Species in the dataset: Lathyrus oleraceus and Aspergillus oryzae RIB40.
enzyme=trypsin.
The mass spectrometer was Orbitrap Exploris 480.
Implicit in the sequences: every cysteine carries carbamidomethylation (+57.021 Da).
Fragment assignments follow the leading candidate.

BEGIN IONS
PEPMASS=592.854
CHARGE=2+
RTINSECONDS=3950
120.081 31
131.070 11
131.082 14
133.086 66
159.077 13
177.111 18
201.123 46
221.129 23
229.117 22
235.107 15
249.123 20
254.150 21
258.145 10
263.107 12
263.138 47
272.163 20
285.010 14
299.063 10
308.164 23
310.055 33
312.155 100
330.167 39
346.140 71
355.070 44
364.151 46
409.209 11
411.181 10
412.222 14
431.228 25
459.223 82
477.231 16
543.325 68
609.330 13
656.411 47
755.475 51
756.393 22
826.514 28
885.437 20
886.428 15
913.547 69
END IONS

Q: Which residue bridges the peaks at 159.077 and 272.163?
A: The spacing comes out at 113.086. That corresponds to leucine or isoleucine (L/I), residue mass 113.084.

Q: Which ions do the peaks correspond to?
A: 131.082 [a2], 159.077 [b2], 254.150 [b3-H2O], 258.145 [int. SAV], 272.163 [b3], 412.222 [b5-H2O], 543.325 [y5], 656.411 [y6], 755.475 [y7], 826.514 [y8], 913.547 [y9]

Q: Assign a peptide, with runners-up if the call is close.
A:
- SAISAVLPALSR (0.99)

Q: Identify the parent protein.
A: Probable carboxypeptidase AO090003000058 (AO090003000058, Q2UMC1, Aspergillus oryzae), residues 252 to 263.